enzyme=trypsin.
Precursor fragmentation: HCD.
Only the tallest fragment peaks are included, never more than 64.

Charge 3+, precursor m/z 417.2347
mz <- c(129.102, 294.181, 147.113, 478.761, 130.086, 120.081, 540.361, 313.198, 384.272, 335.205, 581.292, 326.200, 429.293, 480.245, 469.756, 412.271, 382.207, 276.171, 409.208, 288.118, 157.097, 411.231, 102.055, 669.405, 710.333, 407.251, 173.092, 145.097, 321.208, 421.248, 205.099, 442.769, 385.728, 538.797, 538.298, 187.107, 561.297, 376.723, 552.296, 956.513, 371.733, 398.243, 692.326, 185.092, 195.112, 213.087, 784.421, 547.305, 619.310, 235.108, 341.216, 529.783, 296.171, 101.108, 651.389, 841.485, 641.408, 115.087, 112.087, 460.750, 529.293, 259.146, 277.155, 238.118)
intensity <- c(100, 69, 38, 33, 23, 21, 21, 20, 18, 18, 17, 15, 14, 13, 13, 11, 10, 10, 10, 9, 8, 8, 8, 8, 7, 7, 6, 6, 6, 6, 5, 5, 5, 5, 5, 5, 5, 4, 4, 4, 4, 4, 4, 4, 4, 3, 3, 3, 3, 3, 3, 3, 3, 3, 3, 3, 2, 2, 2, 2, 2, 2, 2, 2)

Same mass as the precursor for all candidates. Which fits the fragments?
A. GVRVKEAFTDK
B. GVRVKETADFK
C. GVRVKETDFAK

Result: B, GVRVKETADFK. The counts of b and y ions that match are 11 for A, 19 for B and 13 for C.

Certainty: 99%
Assignments: {"147.113": "y1", "294.181": "y2", "409.208": "y3", "480.245": "y4", "581.292": "y5", "710.333": "y6", "547.305": "y9^2+", "157.097": "b2", "313.198": "b3", "412.271": "b4", "540.361": "b5", "669.405": "b6", "335.205": "b6^2+", "385.728": "b7^2+", "841.485": "b8", "421.248": "b8^2+", "956.513": "b9", "478.761": "b9^2+", "552.296": "b10^2+", "130.086": "y1-NH3", "276.171": "y2-H2O", "277.155": "y2-NH3", "692.326": "y6-H2O", "538.298": "y9-H2O^2+", "296.171": "b3-NH3", "651.389": "b6-H2O", "326.200": "b6-H2O^2+", "376.723": "b7-H2O^2+", "469.756": "b9-H2O^2+", "129.102": "a2", "384.272": "a4", "641.408": "a6", "411.231": "prec-H2O^3+", "145.097": "TA-CO internal", "173.092": "TA internal", "288.118": "TAD internal", "101.108": "imm(K)", "102.055": "imm(E)", "112.087": "imm(R-NH3)", "120.081": "imm(F)", "538.797": "y9-H2O^2+ M+1"}